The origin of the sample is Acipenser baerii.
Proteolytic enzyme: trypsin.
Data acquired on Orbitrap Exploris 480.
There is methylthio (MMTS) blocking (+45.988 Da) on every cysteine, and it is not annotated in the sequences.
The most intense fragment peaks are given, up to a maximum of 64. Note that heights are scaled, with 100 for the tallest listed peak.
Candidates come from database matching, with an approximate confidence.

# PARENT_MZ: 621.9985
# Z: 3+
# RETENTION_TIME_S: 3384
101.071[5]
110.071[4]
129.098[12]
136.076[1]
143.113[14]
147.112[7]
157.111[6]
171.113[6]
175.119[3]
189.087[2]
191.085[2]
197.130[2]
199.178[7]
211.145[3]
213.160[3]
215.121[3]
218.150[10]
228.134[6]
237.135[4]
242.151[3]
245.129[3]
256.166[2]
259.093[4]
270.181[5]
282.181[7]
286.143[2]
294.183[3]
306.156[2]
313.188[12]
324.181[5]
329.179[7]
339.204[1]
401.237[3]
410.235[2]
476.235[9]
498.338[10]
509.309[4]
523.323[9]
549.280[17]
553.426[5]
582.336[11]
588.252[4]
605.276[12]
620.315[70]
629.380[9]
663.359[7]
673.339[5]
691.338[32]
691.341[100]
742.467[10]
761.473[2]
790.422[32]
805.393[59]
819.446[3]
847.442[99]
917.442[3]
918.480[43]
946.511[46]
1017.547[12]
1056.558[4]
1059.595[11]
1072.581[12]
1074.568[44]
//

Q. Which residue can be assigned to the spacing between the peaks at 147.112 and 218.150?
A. Delta = 71.038; match: alanine (A) (residue mass 71.037).

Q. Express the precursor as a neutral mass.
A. A neutral mass of 1862.974 Da follows from (m/z − 1.00728) × 3.

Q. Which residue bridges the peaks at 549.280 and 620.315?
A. That is a gap of 71.035, so it matches alanine (A) (residue mass 71.037).

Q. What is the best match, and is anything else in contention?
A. HVSPAGAAVGVLLSEEEAK
Conf.: 0.99

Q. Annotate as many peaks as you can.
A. 110.071 is H immonium, 147.112 is y1, 171.113 is int AV, 213.160 is int VL, 218.150 is y2, 228.134 is int AVG, 237.135 is b2, 242.151 is int AAV, 256.166 is int VGV, 259.093 is int EE, 270.181 is int GVL, 306.156 is b3-H2O, 329.179 is y3-H2O, 476.235 is y4, 549.280 is b6, 588.252 is y5-NH3, 605.276 is y5, 620.315 is b7, 673.339 is b8-H2O, 790.422 is b9, 805.393 is y7, 819.446 is a10, 847.442 is b10, 918.480 is y8, 946.511 is b11, 1017.547 is y9, 1056.558 is y10-H2O, 1059.595 is b12, 1074.568 is y10

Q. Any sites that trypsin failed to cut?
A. The peptide contains none.

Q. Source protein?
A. Bifunctional purine biosynthesis protein ATIC (EOD39_3103, A0A444UQ33, Acipenser ruthenus), residues 279 to 297 (other genes whose proteins hold it: 2).

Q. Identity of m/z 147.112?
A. m/z: 147.112 | Ion: y1 | Description: the last residue (K), charge 1+

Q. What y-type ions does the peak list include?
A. y1, y2, y4, y5, y7, y8, y9 and y10.